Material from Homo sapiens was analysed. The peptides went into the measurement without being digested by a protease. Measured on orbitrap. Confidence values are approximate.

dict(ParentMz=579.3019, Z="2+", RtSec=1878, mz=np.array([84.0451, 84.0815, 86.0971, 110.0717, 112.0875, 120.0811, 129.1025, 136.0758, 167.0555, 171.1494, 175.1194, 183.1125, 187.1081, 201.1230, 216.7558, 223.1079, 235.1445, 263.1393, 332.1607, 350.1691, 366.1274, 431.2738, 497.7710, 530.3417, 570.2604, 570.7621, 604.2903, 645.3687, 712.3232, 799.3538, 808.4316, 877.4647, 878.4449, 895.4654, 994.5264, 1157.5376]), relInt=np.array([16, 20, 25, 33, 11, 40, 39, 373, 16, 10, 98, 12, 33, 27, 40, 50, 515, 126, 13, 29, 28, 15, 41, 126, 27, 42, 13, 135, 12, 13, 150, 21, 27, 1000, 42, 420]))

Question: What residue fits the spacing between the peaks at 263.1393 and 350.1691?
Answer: The difference is 87.0298, which corresponds to serine (S), residue mass 87.0320.

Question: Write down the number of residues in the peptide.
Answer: Residues: 9.

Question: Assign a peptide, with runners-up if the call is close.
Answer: YVSYDVQKR
Certainty: very strong, 99%

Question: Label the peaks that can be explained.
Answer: 84.0451 (imm Q-NH3) | 84.0815 (imm K-NH3) | 112.0875 (imm R-NH3) | 136.0758 (imm Y) | 175.1194 (y1) | 187.1081 (internal VS) | 235.1445 (a2) | 263.1393 (b2) | 332.1607 (b3-H2O) | 350.1691 (b3) | 366.1274 (internal SYD) | 431.2738 (y3) | 497.7710 (y8++) | 530.3417 (y4) | 645.3687 (y5) | 808.4316 (y6) | 878.4449 (y7-NH3) | 895.4654 (y7) | 994.5264 (y8)

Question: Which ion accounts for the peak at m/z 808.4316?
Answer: Ion y6 is the peak at m/z 808.4316: the last 6 residues (YDVQKR), charge 1+.